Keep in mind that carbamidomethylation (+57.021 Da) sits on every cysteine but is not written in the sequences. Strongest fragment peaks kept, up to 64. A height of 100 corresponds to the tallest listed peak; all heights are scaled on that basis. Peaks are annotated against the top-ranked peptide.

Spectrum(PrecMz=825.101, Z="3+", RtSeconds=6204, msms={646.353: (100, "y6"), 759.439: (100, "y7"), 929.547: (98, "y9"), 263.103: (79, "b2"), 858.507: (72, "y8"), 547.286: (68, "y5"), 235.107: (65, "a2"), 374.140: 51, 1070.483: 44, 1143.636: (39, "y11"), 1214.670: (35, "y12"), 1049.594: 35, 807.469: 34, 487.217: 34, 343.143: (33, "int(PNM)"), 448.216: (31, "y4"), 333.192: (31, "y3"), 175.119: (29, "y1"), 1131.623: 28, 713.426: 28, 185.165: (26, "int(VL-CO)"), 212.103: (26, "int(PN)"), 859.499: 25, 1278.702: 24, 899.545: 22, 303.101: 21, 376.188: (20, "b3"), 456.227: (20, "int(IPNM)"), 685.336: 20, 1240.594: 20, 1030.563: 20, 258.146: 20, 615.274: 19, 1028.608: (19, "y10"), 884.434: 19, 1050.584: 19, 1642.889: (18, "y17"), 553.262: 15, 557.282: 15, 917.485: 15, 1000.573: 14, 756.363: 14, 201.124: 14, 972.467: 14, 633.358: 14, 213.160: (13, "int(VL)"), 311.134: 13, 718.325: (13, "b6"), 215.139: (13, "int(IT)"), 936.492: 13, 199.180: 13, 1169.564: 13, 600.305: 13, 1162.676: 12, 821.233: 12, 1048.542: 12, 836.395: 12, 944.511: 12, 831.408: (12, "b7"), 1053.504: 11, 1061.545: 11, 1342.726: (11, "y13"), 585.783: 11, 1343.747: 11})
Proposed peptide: DFIPNMITGAAQADVAVLVVDASR 99%
Modifications: none | Monoisotopic mass: 2472.2683 Da | Organism: Homo sapiens | Stretches of unproven order: D1-F2, P4-M6, T8-A11, A22-S23

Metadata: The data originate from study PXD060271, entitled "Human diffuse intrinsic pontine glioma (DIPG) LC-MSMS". The sample derives from Homo sapiens. Cleavage enzyme: trypsin. The instrument in this experiment was Q Exactive HF; ions were fragmented by HCD.